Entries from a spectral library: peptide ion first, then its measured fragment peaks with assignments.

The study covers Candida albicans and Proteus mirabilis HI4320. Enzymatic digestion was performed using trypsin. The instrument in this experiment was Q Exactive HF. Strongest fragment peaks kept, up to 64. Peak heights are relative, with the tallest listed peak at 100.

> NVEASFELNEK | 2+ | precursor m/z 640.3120
120.072	7	?
120.081	46	F immonium
125.590	4	?
127.086	22	?
129.102	18	y(1)-H2O
130.086	9	y(1)-NH3
136.075	6	?
141.102	15	?
147.112	16	y(1)
148.804	5	?
169.097	23	?
173.127	10	?
175.119	13	?
185.129	7	?
185.164	6	?
186.123	100	a(2)
197.129	7	?
201.122	12	?
207.113	5	internal SF-CO
209.693	6	?
214.118	21	b(2)
228.133	7	internal LN
235.105	5	internal SF
240.131	7	?
244.094	5	internal NE
258.144	7	y(2)-H2O
267.147	5	?
273.761	6	?
276.156	7	y(2)
277.118	6	internal FE
306.046	5	?
316.134	7	?
343.160	11	b(3)
364.149	7	internal SFE
373.169	9	y(3)-NH3
390.200	23	y(3)
417.173	7	?
503.281	8	y(4)
632.323	7	y(5)
662.314	6	?
727.323	10	?
866.428	11	y(7)
984.413	13	?
1066.485	6	?
Confidence: almost certain

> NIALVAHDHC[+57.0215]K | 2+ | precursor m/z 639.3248
129.102	17	y(1)-H2O
130.087	3	y(1)-NH3
141.102	10	?
147.113	3	y(1)
155.118	17	?
157.134	6	internal IA-CO
175.119	11	?
183.113	15	?
185.129	9	internal IA
185.165	3	?
200.140	100	a(2)
211.108	8	b(2)-NH3
226.119	4	?
228.134	60	b(2)
240.135	4	?
252.134	5	?
253.094	13	internal HD
281.161	3	b(3)-H2O
282.145	5	b(3)-NH3
284.197	4	internal ALV
289.134	3	y(2)-H2O
298.098	9	internal HC[+57.0215]
299.172	44	b(3)
307.144	18	y(2)
316.108	4	?
324.130	8	internal AHD
338.227	4	?
365.219	6	?
366.221	7	?
372.141	6	?
390.154	3	internal HDH
412.254	7	b(4)
413.124	4	internal DHC[+57.0215]
423.199	6	internal VAHD
433.195	3	?
444.203	29	y(3)
461.189	4	internal AHDH
464.293	4	?
465.290	5	?
532.260	3	?
536.284	4	?
541.218	3	y(4)-H2O
541.310	3	?
542.312	9	?
559.230	14	y(4)
560.246	5	?
596.360	4	?
607.322	8	?
621.221	4	?
622.375	12	?
673.344	3	?
678.280	4	y(5)-H2O
696.288	15	y(5)
716.384	3	?
744.376	4	?
749.312	4	y(6)-H2O
767.327	20	y(6)
866.395	16	y(7)
876.401	3	?
912.505	5	?
961.481	3	?
979.476	11	y(8)
1032.496	3	y(9)-H2O
1050.516	19	y(9)
Confidence: almost certain

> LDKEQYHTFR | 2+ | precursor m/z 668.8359
129.092	6	?
129.102	100	?
130.086	17	?
136.075	16	Y immonium
136.086	7	?
147.113	12	?
152.081	8	?
158.092	5	y(1)-NH3
164.118	5	?
166.061	5	?
175.119	28	y(1)
181.108	12	?
195.112	6	?
201.123	6	a(2)
205.108	7	?
209.104	38	?
209.139	9	?
215.805	10	?
226.118	26	?
228.112	5	?
229.119	4	b(2)
233.102	16	?
235.119	6	?
237.134	5	?
240.133	9	?
244.128	9	?
244.212	14	?
246.183	6	?
251.114	19	?
273.134	18	?
290.159	12	?
301.128	18	?
302.797	7	?
302.836	7	?
308.171	8	?
322.185	9	y(2)
332.172	10	?
350.181	9	?
354.154	8	?
355.160	9	?
359.029	6	?
372.165	8	?
391.211	5	?
423.235	21	y(3)
433.220	6	?
468.243	8	b(4)-H2O
478.204	6	?
486.253	11	b(4)
509.222	4	?
524.272	4	?
538.262	5	?
543.264	6	y(4)-NH3
560.296	23	y(4)
561.292	10	?
604.318	12	?
650.322	5	?
723.352	30	y(5)
834.387	11	y(6)-NH3
851.413	35	y(6)
886.433	6	?
962.448	4	y(7)-H2O
963.440	8	y(7)-NH3
980.453	33	y(7)
1223.586	5	y(9)
Confidence: almost certain